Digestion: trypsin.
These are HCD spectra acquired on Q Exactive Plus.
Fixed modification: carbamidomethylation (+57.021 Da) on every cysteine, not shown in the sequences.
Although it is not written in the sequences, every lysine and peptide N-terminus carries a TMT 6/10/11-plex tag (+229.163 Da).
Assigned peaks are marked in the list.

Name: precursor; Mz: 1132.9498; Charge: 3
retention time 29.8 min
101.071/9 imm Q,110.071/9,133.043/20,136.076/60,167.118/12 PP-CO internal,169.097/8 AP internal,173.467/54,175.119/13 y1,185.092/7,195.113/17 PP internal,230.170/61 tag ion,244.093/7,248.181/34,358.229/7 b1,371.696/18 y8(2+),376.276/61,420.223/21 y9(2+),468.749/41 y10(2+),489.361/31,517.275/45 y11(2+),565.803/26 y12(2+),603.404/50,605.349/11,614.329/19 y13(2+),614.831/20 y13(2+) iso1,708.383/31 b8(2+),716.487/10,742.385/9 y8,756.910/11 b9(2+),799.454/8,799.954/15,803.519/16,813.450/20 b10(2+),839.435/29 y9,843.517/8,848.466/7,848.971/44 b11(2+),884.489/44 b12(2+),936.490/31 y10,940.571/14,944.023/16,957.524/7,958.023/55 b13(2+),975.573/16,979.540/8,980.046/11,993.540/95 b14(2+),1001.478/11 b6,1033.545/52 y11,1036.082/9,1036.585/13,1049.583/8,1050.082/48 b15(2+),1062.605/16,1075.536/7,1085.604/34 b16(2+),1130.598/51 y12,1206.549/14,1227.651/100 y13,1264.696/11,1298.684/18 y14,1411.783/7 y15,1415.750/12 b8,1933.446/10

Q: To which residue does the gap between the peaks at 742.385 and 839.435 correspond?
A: The peaks are 97.050 apart, matching proline (P) with residue mass 97.053.

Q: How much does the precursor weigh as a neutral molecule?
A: Take the m/z, subtract 1.00728, multiply what remains by 3, and you get 3395.828 Da.

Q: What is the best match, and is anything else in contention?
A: QQQEEEGKPLAAFALAPPPPPPPGSSAAR
Reliability: 0.99

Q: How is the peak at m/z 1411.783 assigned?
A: For m/z 1411.783, the assignment is y15: the last 15 residues (LAPPPPPPPGSSAAR), charge 1+.

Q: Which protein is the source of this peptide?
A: NECAP PHear domain-containing protein (CTHT_0030630, G0S443, Chaetomium thermophilum), residues 229 to 257.